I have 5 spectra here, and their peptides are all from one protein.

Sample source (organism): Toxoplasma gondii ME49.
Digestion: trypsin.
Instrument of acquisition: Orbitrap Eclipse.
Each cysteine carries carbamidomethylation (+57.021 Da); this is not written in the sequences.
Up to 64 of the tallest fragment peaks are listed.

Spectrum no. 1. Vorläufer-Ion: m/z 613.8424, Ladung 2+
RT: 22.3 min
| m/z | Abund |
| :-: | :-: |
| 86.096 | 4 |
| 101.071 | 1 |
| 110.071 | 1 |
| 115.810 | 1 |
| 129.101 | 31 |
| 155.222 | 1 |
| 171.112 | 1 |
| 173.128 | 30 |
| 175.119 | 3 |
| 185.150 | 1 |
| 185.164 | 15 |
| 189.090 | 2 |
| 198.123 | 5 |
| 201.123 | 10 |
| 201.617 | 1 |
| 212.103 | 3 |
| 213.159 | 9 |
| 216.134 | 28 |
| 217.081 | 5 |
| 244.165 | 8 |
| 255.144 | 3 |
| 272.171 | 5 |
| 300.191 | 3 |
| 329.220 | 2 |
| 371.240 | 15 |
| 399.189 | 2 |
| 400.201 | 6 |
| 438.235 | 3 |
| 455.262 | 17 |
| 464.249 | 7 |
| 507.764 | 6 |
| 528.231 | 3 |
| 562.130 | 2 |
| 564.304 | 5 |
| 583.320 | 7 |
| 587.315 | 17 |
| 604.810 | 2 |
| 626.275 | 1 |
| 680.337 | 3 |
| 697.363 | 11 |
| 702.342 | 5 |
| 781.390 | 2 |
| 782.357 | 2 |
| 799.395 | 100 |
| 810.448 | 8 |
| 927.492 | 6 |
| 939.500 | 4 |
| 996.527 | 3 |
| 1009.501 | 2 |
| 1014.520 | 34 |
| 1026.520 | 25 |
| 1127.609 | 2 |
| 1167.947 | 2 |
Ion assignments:
y_1 +R: 175.119
y_2 +P: 272.171
y_3 +V: 371.240
y_5 +TD: 587.315
y_6 +D: 702.342
y_7 +P: 799.395
y_7^2: 400.201
y_8 +K: 927.492
y_8^2: 464.249
y_9 +S: 1014.520
y_9^2: 507.764
y_10 +L: 1127.609
y_10^2: 564.304
b_2 +VL: 213.159
b_3 +S: 300.191
y_2-17: 255.144
y_7-18: 781.390
a_2: 185.164
int. SK-18: 198.123
int. SK: 216.134
int. DT: 217.081
int. LSK: 329.220
int. PDTDV: 528.231
imm L/I: 86.096
Peptide candidates:
#1 VLSKPDTDVPR	secure
Further peaks fit a co-eluting peptide: TVSEINGAPNPK/2 at m/z 613.82, with b_2 201.123, y_2 244.165, y_4 455.262, y_6 583.320, y_7 697.363, y_8 810.448, y_10 1026.520

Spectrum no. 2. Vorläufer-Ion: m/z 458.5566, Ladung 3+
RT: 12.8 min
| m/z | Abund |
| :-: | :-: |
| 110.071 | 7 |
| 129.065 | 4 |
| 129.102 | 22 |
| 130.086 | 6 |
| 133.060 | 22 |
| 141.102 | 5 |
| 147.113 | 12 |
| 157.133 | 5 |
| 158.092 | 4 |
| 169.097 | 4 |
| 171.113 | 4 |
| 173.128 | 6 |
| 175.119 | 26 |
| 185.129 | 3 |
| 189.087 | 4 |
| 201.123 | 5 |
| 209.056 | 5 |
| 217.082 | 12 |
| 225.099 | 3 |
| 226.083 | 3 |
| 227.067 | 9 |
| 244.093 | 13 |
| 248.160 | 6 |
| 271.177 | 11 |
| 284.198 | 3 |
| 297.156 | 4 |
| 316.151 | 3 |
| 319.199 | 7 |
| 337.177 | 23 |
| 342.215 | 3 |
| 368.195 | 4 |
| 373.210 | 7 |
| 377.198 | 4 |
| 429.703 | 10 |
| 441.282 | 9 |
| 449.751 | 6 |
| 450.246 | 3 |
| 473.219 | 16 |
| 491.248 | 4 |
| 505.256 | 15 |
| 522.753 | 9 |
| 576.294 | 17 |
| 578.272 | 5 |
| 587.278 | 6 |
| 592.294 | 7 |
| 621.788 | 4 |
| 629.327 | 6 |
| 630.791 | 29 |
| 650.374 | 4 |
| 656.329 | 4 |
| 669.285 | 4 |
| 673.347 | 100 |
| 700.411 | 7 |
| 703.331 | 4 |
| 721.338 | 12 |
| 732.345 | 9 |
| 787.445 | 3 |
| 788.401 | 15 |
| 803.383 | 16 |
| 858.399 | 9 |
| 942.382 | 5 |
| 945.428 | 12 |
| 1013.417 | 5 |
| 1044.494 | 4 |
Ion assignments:
y_1 +K: 147.113
y_2 +T: 248.160
y_3 +A: 319.199
y_5 +GD: 491.248
y_6 +T: 592.294
y_7 +E: 721.338
y_8 +H: 858.399
y_8^2: 429.703
y_9 +S: 945.428
y_9^2: 473.219
y_10 +V: 1044.494
y_10^2: 522.753
y_11^2 +E: 587.278
y_12^2 +S: 630.791
b_2 +IS: 201.123
y_1-18: 129.102
y_1-17: 130.086
y_7-18: 703.331
y_11-18^2: 578.272
y_12-18^2: 621.788
a_2: 173.128
int. SEV: 316.151
imm H: 110.071
Peptide candidates:
#1 ISEVSHETGDATK	secure
Further peaks fit a co-eluting peptide: DQPAQAMR/2 at m/z 458.72, with y_1 175.119, b_2 244.093, y_3 377.198, y_4 505.256, y_5 576.294, y_6 673.347

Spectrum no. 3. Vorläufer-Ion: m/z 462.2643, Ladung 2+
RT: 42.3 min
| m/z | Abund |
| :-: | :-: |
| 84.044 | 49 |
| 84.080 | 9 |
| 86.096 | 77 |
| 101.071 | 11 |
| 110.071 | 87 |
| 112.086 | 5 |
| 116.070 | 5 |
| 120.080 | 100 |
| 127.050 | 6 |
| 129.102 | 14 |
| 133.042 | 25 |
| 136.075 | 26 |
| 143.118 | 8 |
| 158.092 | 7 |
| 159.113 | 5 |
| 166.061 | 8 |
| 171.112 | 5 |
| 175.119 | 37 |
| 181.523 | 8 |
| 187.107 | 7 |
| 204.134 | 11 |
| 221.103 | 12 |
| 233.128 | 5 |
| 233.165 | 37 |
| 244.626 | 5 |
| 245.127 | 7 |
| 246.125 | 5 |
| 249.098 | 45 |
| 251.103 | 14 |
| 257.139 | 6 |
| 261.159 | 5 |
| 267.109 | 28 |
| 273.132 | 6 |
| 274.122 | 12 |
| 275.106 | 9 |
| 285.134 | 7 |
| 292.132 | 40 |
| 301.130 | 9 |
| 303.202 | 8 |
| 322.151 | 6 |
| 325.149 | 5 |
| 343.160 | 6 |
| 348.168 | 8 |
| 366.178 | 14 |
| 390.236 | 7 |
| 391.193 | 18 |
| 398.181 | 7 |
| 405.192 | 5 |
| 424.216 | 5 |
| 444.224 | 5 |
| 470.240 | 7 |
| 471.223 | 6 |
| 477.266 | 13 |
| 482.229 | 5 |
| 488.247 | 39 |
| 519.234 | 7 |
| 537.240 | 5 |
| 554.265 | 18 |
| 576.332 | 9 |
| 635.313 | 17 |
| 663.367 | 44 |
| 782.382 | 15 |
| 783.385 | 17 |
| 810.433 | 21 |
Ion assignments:
y_2 +GK: 204.134
y_3 +V: 303.202
y_4 +S: 390.236
y_5 +S: 477.266
y_6 +V: 576.332
y_7 +S: 663.367
y_8 +F: 810.433
b_2 +IF: 261.159
y_1-18: 129.102
y_2-17: 187.107
a_2: 233.165
imm K-17: 84.080
imm L/I: 86.096
imm F: 120.080
Peptide candidates:
#1 IFSVSSVGK	secure
Further peaks fit a co-eluting peptide: EHVGNQPYHFFPSER/4 at m/z 461.72, with y_1 175.119, b_2 267.109, b_3 366.178, y_3 391.193, y_4 488.247, b_5 537.240, y_5 635.313, y_6 782.382

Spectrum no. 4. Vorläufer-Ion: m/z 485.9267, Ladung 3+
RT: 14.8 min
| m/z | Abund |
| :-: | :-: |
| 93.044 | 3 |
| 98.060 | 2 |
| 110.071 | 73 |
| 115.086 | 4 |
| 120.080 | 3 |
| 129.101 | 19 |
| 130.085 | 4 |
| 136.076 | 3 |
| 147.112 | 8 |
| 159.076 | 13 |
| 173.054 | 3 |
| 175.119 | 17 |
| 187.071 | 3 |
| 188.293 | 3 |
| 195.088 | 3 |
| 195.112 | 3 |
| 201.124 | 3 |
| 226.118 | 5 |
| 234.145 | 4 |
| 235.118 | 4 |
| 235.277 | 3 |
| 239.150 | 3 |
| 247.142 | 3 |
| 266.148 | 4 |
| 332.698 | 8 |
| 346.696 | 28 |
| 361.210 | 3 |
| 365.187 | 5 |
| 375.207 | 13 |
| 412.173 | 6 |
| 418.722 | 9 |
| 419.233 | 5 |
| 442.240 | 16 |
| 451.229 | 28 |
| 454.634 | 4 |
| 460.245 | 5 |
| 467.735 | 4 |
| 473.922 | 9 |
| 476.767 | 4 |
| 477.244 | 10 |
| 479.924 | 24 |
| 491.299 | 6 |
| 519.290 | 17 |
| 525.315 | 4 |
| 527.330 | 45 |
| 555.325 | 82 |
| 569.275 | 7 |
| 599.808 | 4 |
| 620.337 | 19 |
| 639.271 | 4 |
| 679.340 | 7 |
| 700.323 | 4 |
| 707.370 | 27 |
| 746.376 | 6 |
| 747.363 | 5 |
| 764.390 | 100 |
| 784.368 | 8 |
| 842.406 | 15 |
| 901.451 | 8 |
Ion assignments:
y_1 +R: 175.119
y_5: 519.290
y_6 +T: 620.337
y_7 +S: 707.370
y_8 +G: 764.390
y_9 +H: 901.451
y_9^2: 451.229
y_12^2 +PSL: 599.808
b_4: 442.240
b_5 +L: 555.325
b_6^2 +H: 346.696
b_7^2 +G: 375.207
b_8^2 +S: 418.722
y_8-18: 746.376
y_8-17: 747.363
b_9-18^2: 460.245
a_5: 527.330
precursor-18^3: 479.924
int. TG: 159.076
int. HG: 195.088
int. SL: 201.124
imm H: 110.071
Peptide candidates:
#1 RTPSLHGSTGSSIR	secure

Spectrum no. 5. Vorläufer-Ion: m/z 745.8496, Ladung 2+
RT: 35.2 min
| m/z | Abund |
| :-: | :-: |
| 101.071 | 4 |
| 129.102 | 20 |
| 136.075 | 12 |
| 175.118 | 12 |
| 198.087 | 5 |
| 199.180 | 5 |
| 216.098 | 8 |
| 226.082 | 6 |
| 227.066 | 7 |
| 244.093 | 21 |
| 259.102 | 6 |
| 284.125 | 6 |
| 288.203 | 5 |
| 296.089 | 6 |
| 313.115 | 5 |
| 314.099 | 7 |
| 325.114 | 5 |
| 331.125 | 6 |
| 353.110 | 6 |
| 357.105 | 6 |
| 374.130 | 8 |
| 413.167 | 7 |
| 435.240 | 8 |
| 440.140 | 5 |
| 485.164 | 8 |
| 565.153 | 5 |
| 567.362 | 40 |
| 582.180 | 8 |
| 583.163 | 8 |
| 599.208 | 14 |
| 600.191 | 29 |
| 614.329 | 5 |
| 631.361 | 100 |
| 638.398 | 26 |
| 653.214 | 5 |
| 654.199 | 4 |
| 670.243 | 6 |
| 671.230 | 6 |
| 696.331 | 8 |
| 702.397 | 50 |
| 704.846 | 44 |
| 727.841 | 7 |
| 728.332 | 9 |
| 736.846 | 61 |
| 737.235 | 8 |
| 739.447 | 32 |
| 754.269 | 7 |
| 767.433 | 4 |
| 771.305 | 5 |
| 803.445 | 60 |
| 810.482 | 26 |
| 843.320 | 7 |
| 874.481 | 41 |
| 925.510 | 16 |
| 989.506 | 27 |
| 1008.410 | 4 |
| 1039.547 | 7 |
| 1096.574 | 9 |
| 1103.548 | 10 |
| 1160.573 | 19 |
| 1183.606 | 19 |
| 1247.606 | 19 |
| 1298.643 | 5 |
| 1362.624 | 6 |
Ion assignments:
y_1 +R: 175.118
y_2 +L: 288.203
y_3 +M(ox): 435.240
y_5 +PV: 631.361
y_6 +A: 702.397
y_7 +T: 803.445
y_8 +A: 874.481
y_9 +D: 989.506
y_10 +N: 1103.548
y_11 +G: 1160.573
y_12 +S: 1247.606
y_13 +D: 1362.624
b_2 +QD: 244.093
b_3 +S: 331.125
y_5-64: 567.362
y_5-17: 614.329
y_6-64: 638.398
y_7-64: 739.447
y_8-64: 810.482
y_9-64: 925.510
y_10-64: 1039.547
y_11-64: 1096.574
y_12-64: 1183.606
b_2-18: 226.082
b_2-17: 227.066
b_3-18: 313.115
b_3-17: 314.099
b_5-17: 485.164
b_6-18: 599.208
b_6-17: 600.191
b_7-18: 670.243
b_7-17: 671.230
b_9-17: 843.320
a_1: 101.071
a_2: 216.098
precursor-18^2: 736.846
int. SGN: 259.102
int. DSGN: 374.130
Peptide candidates:
#1 QDSGNDATAPVM(ox)LR	secure

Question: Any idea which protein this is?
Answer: Uncharacterized protein (TGME49_255160, S8F0C2).

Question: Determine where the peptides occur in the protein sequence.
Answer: RTPSLHGSTGSSIR (95-108), QDSGNDATAPVMLR (142-155), IFSVSSVGK (223-231), ISEVSHETGDATK (248-260), VLSKPDTDVPR (441-451).

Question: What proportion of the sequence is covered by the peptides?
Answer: 61 out of 1159 residues (5%).